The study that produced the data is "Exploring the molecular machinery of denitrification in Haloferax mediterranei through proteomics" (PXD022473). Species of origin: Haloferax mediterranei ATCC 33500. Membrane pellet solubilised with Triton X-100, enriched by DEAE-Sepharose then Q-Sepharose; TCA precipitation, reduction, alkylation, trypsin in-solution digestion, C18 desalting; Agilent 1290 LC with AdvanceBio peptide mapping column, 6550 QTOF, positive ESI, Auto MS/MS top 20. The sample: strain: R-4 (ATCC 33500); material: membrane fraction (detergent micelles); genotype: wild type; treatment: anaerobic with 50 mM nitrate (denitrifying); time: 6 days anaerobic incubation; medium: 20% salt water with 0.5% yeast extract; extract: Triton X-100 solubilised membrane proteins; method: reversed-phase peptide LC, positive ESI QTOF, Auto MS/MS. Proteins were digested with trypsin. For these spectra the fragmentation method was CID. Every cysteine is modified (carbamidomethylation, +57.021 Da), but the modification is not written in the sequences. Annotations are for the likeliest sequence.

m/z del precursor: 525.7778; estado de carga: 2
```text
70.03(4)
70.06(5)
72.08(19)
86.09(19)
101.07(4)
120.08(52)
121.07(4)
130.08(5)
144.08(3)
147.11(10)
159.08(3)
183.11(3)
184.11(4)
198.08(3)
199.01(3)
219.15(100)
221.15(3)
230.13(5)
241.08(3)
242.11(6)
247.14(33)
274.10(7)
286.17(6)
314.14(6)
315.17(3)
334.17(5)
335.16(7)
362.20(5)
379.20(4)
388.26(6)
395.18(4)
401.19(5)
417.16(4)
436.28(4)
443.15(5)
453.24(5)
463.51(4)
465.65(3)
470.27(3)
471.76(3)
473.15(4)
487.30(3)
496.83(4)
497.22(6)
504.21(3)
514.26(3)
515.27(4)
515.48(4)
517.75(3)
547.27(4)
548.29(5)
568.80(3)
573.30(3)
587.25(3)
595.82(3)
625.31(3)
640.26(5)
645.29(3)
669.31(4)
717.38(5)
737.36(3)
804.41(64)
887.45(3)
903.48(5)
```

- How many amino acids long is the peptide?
  The peptide is 10 residues long.

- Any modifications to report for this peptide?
  No modification to report.

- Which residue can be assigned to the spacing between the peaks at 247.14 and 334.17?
  The observed gap, 87.03, agrees with the residue mass of serine (S), 87.03.

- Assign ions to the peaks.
  147.11	y1
388.26	y4
717.38	y7
804.41	y8
903.48	y9
247.14	b2
334.17	b3
130.08	y1-17
645.29	b6-18
219.15	a2
417.16	VSDD internal
72.08	imm(V)
120.08	imm(F)

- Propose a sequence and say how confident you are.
  FVSDDVAVAK
Assignment confidence: 0.99
Close rivals: nothing close

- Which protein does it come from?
  SgcJ/EcaC family oxidoreductase (HFX_4069, I3R953), residues 84 to 93.

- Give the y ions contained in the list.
  y1, y4, y7, y8 and y9.

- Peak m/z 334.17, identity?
  m/z: 334.17 | Ion: b3 | Description: the first 3 residues (FVS), charge 1+